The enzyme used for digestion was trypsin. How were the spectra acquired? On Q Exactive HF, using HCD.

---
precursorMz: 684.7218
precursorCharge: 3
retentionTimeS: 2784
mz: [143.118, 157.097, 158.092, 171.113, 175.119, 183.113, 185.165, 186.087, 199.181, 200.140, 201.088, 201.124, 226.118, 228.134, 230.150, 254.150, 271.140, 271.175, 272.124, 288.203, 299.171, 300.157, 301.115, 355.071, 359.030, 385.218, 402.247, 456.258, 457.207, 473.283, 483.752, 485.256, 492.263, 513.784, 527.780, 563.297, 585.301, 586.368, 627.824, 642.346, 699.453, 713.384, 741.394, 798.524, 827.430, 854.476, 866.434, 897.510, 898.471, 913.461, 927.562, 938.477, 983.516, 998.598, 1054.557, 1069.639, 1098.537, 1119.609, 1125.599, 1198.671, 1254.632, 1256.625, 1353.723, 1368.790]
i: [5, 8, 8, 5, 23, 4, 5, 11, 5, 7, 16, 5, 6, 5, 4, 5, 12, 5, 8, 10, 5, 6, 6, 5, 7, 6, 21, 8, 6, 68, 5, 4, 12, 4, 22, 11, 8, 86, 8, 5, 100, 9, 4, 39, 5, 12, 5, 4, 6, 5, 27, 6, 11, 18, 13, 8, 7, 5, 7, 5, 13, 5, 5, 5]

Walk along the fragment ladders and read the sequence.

Converting the precursor at m/z 684.7218 (3+) to neutral mass gives 2051.144 Da.

In the y series, reading runs from the C-terminus and begins at water plus a proton (19.018):
y1 175.119: +156.101 = R
y2 288.203: +113.084 = L/I
y3 402.247: +114.044 = N
y4 473.283: +71.036 = A
y5 586.368: +113.085 = L/I
y6 699.453: +113.085 = L/I
y7 798.524: +99.071 = V
y8 927.562: +129.038 = E
y9 998.598: +71.036 = A
y10 1069.639: +71.041 = A
y11 1198.671: +129.032 = E
y13 1368.790: +170.119 = a gap that could be A + V, or G + L/I
From: last y ion; to: whole peptide (MH+); difference: 683.36 = an unread stretch

b fragments, read from the N-terminus, starting with one proton (1.007):
b(n) 157.097: +156.090 = a gap that could be R, or G + V
b(n) 271.140: +114.043 = N
b(n) 457.207: +186.067 = a gap that could be W, or A + D, or E + G
b(n) 585.301: +128.094 = K
b(n) 741.394: +156.093 = a gap that could be R, or G + V
b(n) 854.476: +113.082 = L/I
b(n) 983.516: +129.040 = E
b(n) 1054.557: +71.041 = A
b(n) 1125.599: +71.042 = A
b(n) 1254.632: +129.033 = E

Between the cleavages of b 585.301 and y 1368.790, by the precursor mass: 99.07 = V
Between the cleavages of b 741.394 and y 1368.790, by the precursor mass: 57.03 = G

Reading, N- to C-terminus: <156.090>N<186.067>KVGLEAAEVLLANLR (unresolved stretches are given as masses). Each L may be isoleucine.

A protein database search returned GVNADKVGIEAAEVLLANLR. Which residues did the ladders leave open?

The gap of 156.090 is GV, calculated 156.090.
The gap of 186.067 is AD, calculated 186.064.
Peptide mass: 2051.138 Da (calculated).

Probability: 0.99
Identified fragments:
GI-CO internal	143.118
b2+	157.097
y1-NH3+	158.092
GI internal	171.113
y1+	175.119
NA internal	186.087
NL-CO internal	200.140
EA internal	201.088
NL internal	228.134
b3+	271.140
y2-NH3+	271.175
EAA internal	272.124
y2+	288.203
LAN internal	299.171
GIE internal	300.157
NAD internal	301.115
y3-NH3+	385.218
y3+	402.247
y4-NH3+	456.258
b5+	457.207
y4+	473.283
b10-NH3++	483.752
b10++	492.263
b11++	527.780
b12++	563.297
b6+	585.301
y5+	586.368
b13++	627.824
y6+	699.453
b8+	741.394
y7+	798.524
b9+	854.476
y8+	927.562
b10+	983.516
y9+	998.598
b11+	1054.557
y10+	1069.639
b12+	1125.599
y11+	1198.671
b13+	1254.632
y13+	1368.790